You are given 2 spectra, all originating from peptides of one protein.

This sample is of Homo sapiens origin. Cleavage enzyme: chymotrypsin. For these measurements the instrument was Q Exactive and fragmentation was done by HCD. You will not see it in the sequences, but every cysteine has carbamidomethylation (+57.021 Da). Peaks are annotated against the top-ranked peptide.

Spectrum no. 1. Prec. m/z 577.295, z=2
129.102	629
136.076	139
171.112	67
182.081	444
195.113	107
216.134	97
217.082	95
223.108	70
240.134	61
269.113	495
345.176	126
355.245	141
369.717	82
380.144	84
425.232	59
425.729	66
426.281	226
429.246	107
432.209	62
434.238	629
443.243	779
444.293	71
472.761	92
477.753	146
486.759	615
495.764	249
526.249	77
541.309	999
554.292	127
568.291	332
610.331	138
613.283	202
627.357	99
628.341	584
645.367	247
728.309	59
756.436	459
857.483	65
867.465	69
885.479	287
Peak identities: 182.081: y1 | 269.113: y2 | 526.249: y4 | 613.283: y5 | 728.309: y6 | 355.245: b3 | 426.281: b4 | 541.309: b5 | 628.341: b6 | 756.436: b7 | 885.479: b8 | 443.243: b8 2+ | 486.759: b9 2+ | 380.144: y3-H2O | 610.331: b6-H2O | 369.717: b7-H2O 2+ | 867.465: b8-H2O | 434.238: b8-H2O 2+ | 477.753: b9-H2O 2+ | 857.483: a8 | 568.291: precursor-H2O 2+ | 171.112: internal-VA | 216.134: internal-SK | 217.082: internal-ES | 345.176: internal-SKE | 432.209: internal-SKES | 136.076: imm Y
Shortlist:
1. RVVAN[Deamidated]SKESY 99%

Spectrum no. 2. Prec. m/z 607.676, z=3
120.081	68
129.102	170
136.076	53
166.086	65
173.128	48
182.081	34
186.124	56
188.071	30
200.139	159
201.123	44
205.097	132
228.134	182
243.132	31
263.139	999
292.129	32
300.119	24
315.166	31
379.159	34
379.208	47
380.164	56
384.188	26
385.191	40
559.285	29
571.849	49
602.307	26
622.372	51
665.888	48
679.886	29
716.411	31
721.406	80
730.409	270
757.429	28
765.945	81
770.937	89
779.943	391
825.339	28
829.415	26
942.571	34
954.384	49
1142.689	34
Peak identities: 166.086: y1 | 263.139: y2 | 243.132: b2 | 942.571: b8 | 1142.689: b10 | 571.849: b10 2+ | 622.372: b11 2+ | 665.888: b12 2+ | 730.409: b13 2+ | 779.943: b14 2+ | 721.406: b13-H2O 2+ | 770.937: b14-H2O 2+ | 173.128: internal-TV-CO | 201.123: internal-TV | 120.081: imm F
Shortlist:
1. IERSKSKITVTSEVPF 99%

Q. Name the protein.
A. Large ribosomal subunit protein eL22 (RPL22, P35268).

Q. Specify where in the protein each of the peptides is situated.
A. IERSKSKITVTSEVPF (63-78), RVVANSKESY (101-110).

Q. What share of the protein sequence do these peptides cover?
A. 20% (26 of 128 residues).